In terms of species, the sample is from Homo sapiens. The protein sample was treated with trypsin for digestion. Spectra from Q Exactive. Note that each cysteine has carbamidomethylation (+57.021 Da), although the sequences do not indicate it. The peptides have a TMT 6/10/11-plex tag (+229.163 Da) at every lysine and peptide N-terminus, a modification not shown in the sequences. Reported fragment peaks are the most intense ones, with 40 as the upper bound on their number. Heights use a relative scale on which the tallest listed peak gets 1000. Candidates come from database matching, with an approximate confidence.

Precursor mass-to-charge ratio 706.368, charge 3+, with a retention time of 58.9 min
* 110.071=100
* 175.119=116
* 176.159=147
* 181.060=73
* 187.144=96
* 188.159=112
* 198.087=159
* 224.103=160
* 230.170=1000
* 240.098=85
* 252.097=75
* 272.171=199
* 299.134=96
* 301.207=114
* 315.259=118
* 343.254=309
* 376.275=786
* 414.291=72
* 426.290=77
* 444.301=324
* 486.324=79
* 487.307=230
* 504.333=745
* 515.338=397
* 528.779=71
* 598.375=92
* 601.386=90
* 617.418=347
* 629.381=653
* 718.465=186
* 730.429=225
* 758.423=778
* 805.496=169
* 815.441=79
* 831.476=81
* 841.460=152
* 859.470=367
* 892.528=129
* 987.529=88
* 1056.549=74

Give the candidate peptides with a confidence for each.
- LTANETQS(+79.97)ASSTLQK (confidence 0.98)

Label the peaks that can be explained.
intact tag = 230.170, a1 = 315.259, b1 = 343.254, y1 = 376.275, b2-H2O = 426.290, b2 = 444.301, y2-H2O = 486.324, y2-NH3 = 487.307, y2 = 504.333, b3 = 515.338, a4 = 601.386, y3 = 617.418, b4 = 629.381, y4 = 718.465, a5 = 730.429, b5 = 758.423, y5 = 805.496, a6 = 831.476, b6-H2O = 841.460, b6 = 859.470, y6 = 892.528, b7 = 987.529, b8-H3PO4 = 1056.549